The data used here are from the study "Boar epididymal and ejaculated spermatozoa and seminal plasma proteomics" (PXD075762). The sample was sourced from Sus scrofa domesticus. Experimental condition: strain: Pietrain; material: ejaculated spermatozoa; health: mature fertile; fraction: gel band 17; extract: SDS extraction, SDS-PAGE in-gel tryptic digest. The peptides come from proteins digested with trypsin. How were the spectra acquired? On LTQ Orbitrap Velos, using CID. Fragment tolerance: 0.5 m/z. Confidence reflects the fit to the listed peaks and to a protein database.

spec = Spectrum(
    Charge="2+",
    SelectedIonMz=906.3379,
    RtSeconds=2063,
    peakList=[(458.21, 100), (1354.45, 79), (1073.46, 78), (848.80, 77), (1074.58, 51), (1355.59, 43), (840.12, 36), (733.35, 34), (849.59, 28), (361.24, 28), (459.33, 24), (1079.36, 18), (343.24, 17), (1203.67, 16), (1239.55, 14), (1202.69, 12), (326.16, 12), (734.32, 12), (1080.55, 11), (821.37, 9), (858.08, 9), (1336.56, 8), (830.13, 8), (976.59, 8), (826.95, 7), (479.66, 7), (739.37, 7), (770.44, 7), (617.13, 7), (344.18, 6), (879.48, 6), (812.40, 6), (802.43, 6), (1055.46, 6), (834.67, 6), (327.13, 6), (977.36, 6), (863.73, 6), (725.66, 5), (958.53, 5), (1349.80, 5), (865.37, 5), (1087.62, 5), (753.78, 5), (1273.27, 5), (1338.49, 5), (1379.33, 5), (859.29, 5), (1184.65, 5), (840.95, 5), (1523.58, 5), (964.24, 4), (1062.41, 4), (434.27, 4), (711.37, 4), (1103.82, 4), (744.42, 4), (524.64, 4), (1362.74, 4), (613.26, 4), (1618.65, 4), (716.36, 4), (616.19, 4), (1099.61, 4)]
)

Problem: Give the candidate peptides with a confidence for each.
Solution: DC[Carbamidomethyl]SSC[Carbamidomethyl]EPKDC[Carbamidomethyl]DWRP - highly likely, 90%

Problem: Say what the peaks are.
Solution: 458.21 [y3] | 1354.45 [b11] | 1073.46 [y8] | 848.80 [y13++ or b13++] | 1074.58 [y8 isotope] | 1355.59 [b11 isotope] | 840.12 [y13-H2O++ or b13-H2O++] | 733.35 [y5] | 459.33 [y3 isotope] | 1079.36 [b9] | 1239.55 [b10] | 1202.69 [y9] | 734.32 [y5 isotope] | 1080.55 [b9 isotope] | 1336.56 [b11-H2O] | 976.59 [y7] | 739.37 [b6] | 1055.46 [y8-H2O] | 958.53 [y7-H2O] | 1184.65 [y9-H2O] | 1523.58 [b12-NH3] | 964.24 [b8] | 1062.41 [b9-NH3] | 711.37 [a6] | 1362.74 [y10]

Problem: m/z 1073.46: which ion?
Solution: Ion: y8. m/z: 1073.46. Corresponds to the last 8 residues (PKDCDWRP), charge 1+.

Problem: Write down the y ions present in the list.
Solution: y3, y5, y7, y8, y9 and y10.